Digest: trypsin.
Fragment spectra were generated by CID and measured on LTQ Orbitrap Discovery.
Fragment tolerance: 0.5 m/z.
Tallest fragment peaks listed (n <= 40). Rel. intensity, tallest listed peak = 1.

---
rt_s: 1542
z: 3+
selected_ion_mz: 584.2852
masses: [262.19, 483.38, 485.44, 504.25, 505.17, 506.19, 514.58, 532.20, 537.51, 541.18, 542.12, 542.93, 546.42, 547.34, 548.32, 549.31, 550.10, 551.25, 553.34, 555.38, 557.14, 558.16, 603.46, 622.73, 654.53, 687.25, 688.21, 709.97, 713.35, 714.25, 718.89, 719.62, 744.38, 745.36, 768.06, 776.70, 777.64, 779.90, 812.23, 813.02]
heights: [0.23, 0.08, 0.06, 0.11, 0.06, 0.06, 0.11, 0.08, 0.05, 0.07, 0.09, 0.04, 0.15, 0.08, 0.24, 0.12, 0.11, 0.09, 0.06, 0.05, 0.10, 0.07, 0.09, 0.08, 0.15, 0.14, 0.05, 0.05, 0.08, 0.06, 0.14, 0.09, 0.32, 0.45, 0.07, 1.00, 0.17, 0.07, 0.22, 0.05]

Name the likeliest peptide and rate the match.
[Carbamidomethyl]-AADESERGM[Oxidation]KVIESR [good]

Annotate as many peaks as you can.
y2 at 262.19, y4 at 504.25, y5 at 603.46, y9^2 at 546.42, y11^2 at 654.53, y12^2 at 718.89, y13^2 at 776.70, y14^2 at 812.23, b13^2 at 745.36

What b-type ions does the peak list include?
b13.

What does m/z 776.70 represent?
The ion y13^2 accounts for m/z 776.70: the last 13 residues (DESERGMKVIESR), charge 2+.